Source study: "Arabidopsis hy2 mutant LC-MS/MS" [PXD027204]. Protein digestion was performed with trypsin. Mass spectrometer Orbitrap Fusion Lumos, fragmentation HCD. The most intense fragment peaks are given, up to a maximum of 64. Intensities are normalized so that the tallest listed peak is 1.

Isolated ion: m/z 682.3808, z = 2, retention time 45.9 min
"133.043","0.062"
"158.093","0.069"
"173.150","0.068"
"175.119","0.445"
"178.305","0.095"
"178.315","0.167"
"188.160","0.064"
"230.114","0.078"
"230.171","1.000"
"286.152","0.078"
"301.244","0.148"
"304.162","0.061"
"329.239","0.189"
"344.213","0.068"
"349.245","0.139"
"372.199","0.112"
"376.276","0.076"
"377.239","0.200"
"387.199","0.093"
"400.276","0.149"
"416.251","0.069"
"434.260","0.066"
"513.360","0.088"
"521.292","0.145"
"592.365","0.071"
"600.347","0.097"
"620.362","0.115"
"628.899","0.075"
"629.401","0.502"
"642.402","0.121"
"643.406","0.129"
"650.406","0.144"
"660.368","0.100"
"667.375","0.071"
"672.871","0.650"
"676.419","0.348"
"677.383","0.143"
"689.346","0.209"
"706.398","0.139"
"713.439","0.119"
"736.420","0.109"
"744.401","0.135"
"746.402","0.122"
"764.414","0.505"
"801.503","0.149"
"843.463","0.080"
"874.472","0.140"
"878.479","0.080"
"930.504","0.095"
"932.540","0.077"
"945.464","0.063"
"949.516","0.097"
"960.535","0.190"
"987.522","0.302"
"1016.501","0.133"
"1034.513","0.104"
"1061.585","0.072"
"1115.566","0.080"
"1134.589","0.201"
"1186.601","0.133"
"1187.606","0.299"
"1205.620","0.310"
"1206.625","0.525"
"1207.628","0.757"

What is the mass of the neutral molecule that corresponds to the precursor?
The calculation (m/z − 1.00728) × 2 returns 1362.747 Da.

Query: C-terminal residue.
R = arginine.

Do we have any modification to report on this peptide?
Yes, this peptide carries a TMT 6/10/11-plex tag on the N-terminus.

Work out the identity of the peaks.
230.171: intact tag | 764.414: b6 | 175.119: y1 | 987.522: y10 | 377.239: b1 | 960.535: b8 | 521.292: b3 | 677.383: b5 | 349.245: a1 | 744.401: y7 | 746.402: b6-18 | 620.362: b4 | 736.420: a6 | 600.347: y5 | 930.504: y9 | 387.199: y3-17 | 843.463: y8 | 286.152: y2-17 | 932.540: a8 | 1061.585: b9 | 592.365: a4 | 158.093: y1-17 | 416.251: b2-18 | 434.260: b2

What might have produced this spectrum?
(+229.16)-FGSVGSPVTQR - very high

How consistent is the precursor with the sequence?
The expected m/z is 682.3802, making the error +0.9 ppm.